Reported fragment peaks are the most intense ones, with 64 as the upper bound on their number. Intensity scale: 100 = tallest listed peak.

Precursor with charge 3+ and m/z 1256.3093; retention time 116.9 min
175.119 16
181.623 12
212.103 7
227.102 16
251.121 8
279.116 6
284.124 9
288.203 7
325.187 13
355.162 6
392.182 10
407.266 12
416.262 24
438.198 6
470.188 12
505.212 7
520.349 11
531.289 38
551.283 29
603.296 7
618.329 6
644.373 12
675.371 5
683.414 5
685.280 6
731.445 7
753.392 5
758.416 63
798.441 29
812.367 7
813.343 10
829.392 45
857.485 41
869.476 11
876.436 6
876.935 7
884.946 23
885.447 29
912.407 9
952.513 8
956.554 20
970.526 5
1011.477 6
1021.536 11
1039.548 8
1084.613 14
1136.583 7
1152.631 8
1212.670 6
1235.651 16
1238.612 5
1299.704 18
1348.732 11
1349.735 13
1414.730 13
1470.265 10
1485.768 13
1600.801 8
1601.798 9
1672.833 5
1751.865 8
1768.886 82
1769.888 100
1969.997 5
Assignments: y16 iso1 = 1769.888; y16 = 1768.886; y6 = 758.416; b7 = 829.392; y7 = 857.485; y4 = 531.289; int(PEPNL) = 551.283; y16^2 iso1 = 885.447; y3 = 416.262; y16^2 = 884.946; y8 = 956.554; y11 = 1299.704; int(PE) = 227.102; b11 = 1235.651; y1 = 175.119; y9 = 1084.613; int(PNL) = 325.187; b12 iso1 = 1349.735; y12 = 1414.730; y13 = 1485.768; y5 = 644.373; int(PPLV) = 407.266; int(PADAD) = 470.188; int(PPLVL) = 520.349; b12 = 1348.732; int(LYD) = 392.182; int(PAD) = 284.124; y14 iso1 = 1601.798; a2 = 251.121; y16-NH3 = 1751.865; y14 = 1600.801; y16-NH3^2 iso1 = 876.935; b7-NH3 = 812.367; b4 = 505.212; b10 = 1136.583; int(PN) = 212.103; y2 = 288.203; int(PEPN) = 438.198; y10 = 1212.670; y16-NH3^2 = 876.436; int(PADA) = 355.162; b2 = 279.116; int(PPLVLY) = 683.414
Top candidate: FMPEPNLPPLVLYDATSLPADADSQQVVNIDQLR
Posterior probability: 0.99
Close rivals: none
Formula: C168H264N42O54S
Monoisotopic mass: 3765.8924 Da
Precursor mass error: +3.6 ppm
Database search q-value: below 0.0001

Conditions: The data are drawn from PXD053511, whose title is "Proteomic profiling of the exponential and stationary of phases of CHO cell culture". The biological source of the sample is Cricetulus griseus. Sample conditions: strain: CHO-K1GS (non-antibody producing); material: cell pellet; medium: CD FortiCHO with 4 mM L-glutamine; treatment: cycloheximide before harvest; dose: 100 µg/ml for 5 min; time: 96 h (exponential phase). The protein sample was treated with trypsin for digestion. Which instrument and fragmentation? Orbitrap Eclipse and HCD.